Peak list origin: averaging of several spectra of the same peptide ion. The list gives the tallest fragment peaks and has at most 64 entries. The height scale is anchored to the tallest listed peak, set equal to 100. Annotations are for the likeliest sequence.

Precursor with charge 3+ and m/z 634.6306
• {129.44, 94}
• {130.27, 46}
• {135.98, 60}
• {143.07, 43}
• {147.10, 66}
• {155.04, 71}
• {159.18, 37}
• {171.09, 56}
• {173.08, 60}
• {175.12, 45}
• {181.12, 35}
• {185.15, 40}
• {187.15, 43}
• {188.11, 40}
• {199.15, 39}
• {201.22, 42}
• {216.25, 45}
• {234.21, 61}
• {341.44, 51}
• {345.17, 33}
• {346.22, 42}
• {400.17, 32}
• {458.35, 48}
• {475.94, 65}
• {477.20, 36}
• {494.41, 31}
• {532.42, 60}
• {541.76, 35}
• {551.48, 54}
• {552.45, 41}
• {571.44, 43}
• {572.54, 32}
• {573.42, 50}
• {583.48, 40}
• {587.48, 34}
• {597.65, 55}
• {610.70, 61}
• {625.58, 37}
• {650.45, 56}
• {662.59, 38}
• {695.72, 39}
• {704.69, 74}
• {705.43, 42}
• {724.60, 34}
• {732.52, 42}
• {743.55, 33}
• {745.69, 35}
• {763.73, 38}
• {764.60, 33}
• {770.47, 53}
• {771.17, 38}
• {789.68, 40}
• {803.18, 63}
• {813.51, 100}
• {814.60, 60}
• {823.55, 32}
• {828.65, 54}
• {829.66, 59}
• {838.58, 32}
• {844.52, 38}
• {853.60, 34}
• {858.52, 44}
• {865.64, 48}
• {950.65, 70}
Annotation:
135.98: imm(Y)
147.10: y_1
216.25: b_2
234.21: y_2
475.94: y_8^2+
494.41: y_4
532.42: y_9^2+
551.48: y_5
650.45: y_6
770.47: y_13^2+
813.51: y_7
814.60: y_7 isotope
950.65: y_8
Shortlist:
- NTM(+15.99)MTEDIHYVGFLSK | firm, 98%
Mods: oxidation on M3 | Elemental formula: C83H128N20O27S2

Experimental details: The sample was prepared from Zea mays. Method used for fragmentation: HCD. Low-resolution MS/MS; allow 0.5 m/z on fragment masses.